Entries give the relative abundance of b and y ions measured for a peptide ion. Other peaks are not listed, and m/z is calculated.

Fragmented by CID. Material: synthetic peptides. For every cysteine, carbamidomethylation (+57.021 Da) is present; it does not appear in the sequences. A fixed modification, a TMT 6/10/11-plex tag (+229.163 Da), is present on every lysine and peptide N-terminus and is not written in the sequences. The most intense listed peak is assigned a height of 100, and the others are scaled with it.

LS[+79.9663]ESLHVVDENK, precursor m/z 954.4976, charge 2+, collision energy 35
343.2543	15	b1
376.2757	45	y1
488.7387	2	b6++
490.3187	26	y2
510.2526	4	b2
538.2729	1	b7++
587.8072	6	b8++
591.8376	3	y8++
619.3613	100	y3
635.3536	5	y9++
639.2952	9	b3
645.3206	6	b9++
709.8419	12	b10++
726.3273	14	b4
734.3882	40	y4
766.8634	75	b11++
783.3741	11	y11++
833.4566	45	y5
839.4113	23	b5
932.5250	73	y6
976.4702	17	b6
1069.5840	45	y7
1075.5387	19	b7
1174.6071	13	b8
1182.6680	16	y8
1269.7001	28	y9
1289.6340	48	b9
1398.7427	15	y10
1418.6766	6	b10
1532.7195	7	b11
1565.7410	6	y11

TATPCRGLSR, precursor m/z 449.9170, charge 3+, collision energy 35
131.5791	4	y2++
175.1190	38	y1
188.1212	2	y3++
262.1510	8	y2
294.6824	8	y5++
331.2179	10	b1
375.2350	12	y3
402.2550	40	b2
423.2242	44	y7++
432.2565	100	y4
458.7473	19	b6++
473.7480	6	y8++
487.2580	15	b7++
503.3027	83	b3
509.2665	21	y9++
543.8000	31	b8++
587.3160	58	b9++
588.3576	46	y5
600.3555	2	b4
760.3861	6	b5

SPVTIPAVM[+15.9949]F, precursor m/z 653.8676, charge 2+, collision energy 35
313.1216	10	y2
412.1901	2	y3
483.2272	1	y4
513.3234	5	b3
580.2800	88	y5
614.3711	3	b4
693.3640	2	y6
727.4551	100	b5
794.4117	3	y7
895.5450	5	b7
994.6135	21	b8

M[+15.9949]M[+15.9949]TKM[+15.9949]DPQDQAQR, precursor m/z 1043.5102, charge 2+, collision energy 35
502.2732	19	y4
842.4115	100	y7
957.4385	2	y8
982.5466	2	b4
1244.6089	31	b6
1584.7472	8	b9

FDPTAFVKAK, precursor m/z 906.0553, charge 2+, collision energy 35
376.2757	6	y1
377.2386	8	b1
447.3128	5	y2
492.2656	77	b2
525.8574	3	y5++
561.3760	3	y6++
611.8998	1	y7++
660.4262	100	y8++
682.9026	6	b8++
690.3660	3	b4
717.9397	5	y9++
718.4211	8	b9++
761.4031	6	b5
804.5707	16	y3
908.4716	3	b6
1007.5400	5	b7
1050.7075	10	y5
1121.7446	6	y6
1222.7924	2	y7
1319.8451	83	y8
1364.7979	3	b8
1434.8721	7	y9
1435.8350	7	b9

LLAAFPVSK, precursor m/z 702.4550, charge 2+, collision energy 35
343.2543	22	b1
376.2757	8	y1
456.3383	26	b2
463.3078	12	y2
527.3754	35	b3
562.3762	3	y3
598.4125	55	b4
659.4290	100	y4
745.4810	54	b5
806.4974	36	y5
877.5345	29	y6
941.6022	5	b7
948.5716	26	y7
1028.6342	3	b8
1061.6556	22	y8

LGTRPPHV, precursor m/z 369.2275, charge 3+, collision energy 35
118.0863	3	y1
255.1452	3	y2
329.2159	20	b4++
343.2543	1	b1
352.1979	5	y3
353.7034	4	y6++
377.7423	9	b5++
426.2687	33	b6++
449.2507	4	y4
494.7981	100	b7++
501.3234	1	b3

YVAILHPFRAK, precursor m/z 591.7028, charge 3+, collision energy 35
188.6415	4	y1++
302.2106	5	y3++
375.7448	4	y4++
376.2757	62	y1
393.2336	35	b1
424.2712	55	y5++
447.3128	35	y2
463.7867	29	b6++
492.3019	56	b2
512.3130	9	b7++
549.3427	44	y7++
563.3391	100	b3
585.8473	87	b8++
603.4139	2	y3
605.8847	29	y8++
641.4033	53	y9++
663.8978	35	b9++
676.4232	55	b4
690.9375	65	y10++
699.4164	31	b10++
750.4824	7	y4
789.5072	85	b5
847.5352	40	y5
926.5661	27	b6
984.5941	15	y6
1023.6189	5	b7
1097.6781	5	y7

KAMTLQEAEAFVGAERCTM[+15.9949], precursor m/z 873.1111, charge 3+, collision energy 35
395.2565	1	b3++
427.1316	1	y3
445.7803	3	b4++
502.3224	5	b5++
566.3516	10	b6++
583.2327	4	y4
587.4281	2	b1
630.8729	17	b7++
658.4652	2	b2
666.3915	16	b8++
712.2753	6	y5
730.9128	56	b9++
743.8187	3	y13++
766.4313	79	b10++
783.3124	8	y6
789.5057	8	b3
807.8480	10	y14++
840.3339	100	y7
864.3900	4	y15++
889.4998	20	b12++
890.5534	5	b4
918.0105	13	b13++
939.4023	14	y8
953.5291	6	b14++
1003.6375	3	b5
1018.0504	7	b15++
1086.4707	14	y9
1096.1010	13	b16++
1131.6960	2	b6
1157.5078	8	y10
1176.1162	6	b17++
1226.6400	8	b18++
1260.7386	2	b7
1286.5504	5	y11
1331.7758	1	b8
1357.5875	2	y12
1486.6301	1	y13

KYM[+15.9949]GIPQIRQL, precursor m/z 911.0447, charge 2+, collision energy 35
587.4281	33	b1
754.4570	100	y6
781.4681	33	b9++
1067.6323	33	b5

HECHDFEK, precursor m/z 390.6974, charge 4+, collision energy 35
184.1182	5	b1++
248.6395	3	b2++
253.1628	2	y2++
265.1253	1	b4+++
303.4676	24	b5+++
326.6970	4	y3++
328.6548	2	b3++
352.4904	30	b6+++
355.5059	2	y6+++
367.2291	6	b1
376.2757	52	y1
384.2105	2	y4++
395.5046	3	b7+++
397.1843	4	b4++
398.5201	1	y7+++
454.6978	100	b5++
496.2717	2	b2
505.3183	32	y2
528.2319	25	b6++
532.7552	2	y6++
592.7532	2	b7++
597.2766	3	y7++
652.3867	2	y3
656.3024	3	b3

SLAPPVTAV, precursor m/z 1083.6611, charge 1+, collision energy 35
317.2022	3	b1
430.2863	17	b2
486.2922	2	y5
501.3234	63	b3
583.3450	100	y6
598.3762	6	b4
654.3821	4	y7
767.4662	1	y8
794.4974	29	b6
895.5450	38	b7
966.5822	30	b8

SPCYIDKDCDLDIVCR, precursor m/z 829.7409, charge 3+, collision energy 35
317.2022	10	b1
331.6682	1	y5++
335.1496	1	y2
434.2180	3	y3
547.3021	52	y4
574.2856	3	b3
583.2524	3	y9++
662.3290	9	y5
719.3760	37	b8++
737.3490	5	b4
761.8814	48	y10++
775.4131	41	y6
799.3914	28	b9++
819.3949	6	y11++
850.4330	4	b5
856.9048	38	b10++
875.9369	5	y12++
890.4400	3	y7
913.4469	7	b11++
957.4686	6	y13++
965.4600	42	b6
970.9603	100	b12++
1027.5024	16	b13++
1037.4839	3	y14++
1050.4707	23	y8
1077.0366	18	b14++
1086.0103	56	y15++
1157.0519	17	b15++
1165.4977	57	y9
1522.7555	2	y10

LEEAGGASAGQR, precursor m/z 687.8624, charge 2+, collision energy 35
303.1775	2	y2
343.2543	46	b1
360.1990	5	y3
431.2361	9	y4
472.2969	71	b2
518.2681	12	y5
589.3052	7	y6
601.3395	86	b3
646.3267	16	y7
672.3766	28	b4
703.3482	48	y8
729.3980	24	b5
774.3853	100	y9
786.4195	37	b6
857.4566	47	b7
903.4279	77	y10
944.4886	36	b8
1015.5258	32	b9
1032.4705	82	y11
1072.5472	20	b10
1200.6058	35	b11